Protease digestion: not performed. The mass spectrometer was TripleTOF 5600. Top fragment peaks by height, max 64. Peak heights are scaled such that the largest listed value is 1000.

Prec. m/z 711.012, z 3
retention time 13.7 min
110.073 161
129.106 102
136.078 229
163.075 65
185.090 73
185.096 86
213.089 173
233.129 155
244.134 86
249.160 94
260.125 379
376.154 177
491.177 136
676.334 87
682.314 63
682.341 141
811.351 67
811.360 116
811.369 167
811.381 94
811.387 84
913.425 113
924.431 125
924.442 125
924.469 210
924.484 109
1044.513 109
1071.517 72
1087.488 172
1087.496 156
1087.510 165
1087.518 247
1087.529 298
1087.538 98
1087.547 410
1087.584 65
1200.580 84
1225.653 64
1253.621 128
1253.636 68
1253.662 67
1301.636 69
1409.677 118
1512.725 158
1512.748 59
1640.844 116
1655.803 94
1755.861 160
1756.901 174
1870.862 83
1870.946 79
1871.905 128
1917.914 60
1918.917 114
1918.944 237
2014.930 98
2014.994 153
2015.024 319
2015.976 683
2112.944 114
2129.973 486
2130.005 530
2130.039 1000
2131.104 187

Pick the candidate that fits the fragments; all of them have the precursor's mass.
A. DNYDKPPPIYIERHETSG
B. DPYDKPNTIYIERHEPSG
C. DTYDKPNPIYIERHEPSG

Answer: B

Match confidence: 0.99
Peak identities: 2015.98 -> y17, 260.13 -> y3, 1087.52 -> y9, 136.08 -> Imm-Y, 376.15 -> b3, 213.09 -> b2, 811.37 -> y7, 110.07 -> Imm-H, 1755.86 -> y15, 491.18 -> b4, 1871.91 -> b15, 924.44 -> y8, 1640.84 -> y14, 1918.92 -> y16, 1044.51 -> b9, 1200.58 -> y10, 185.09 -> a2, 1301.64 -> y11, 682.31 -> y6, 1512.75 -> y13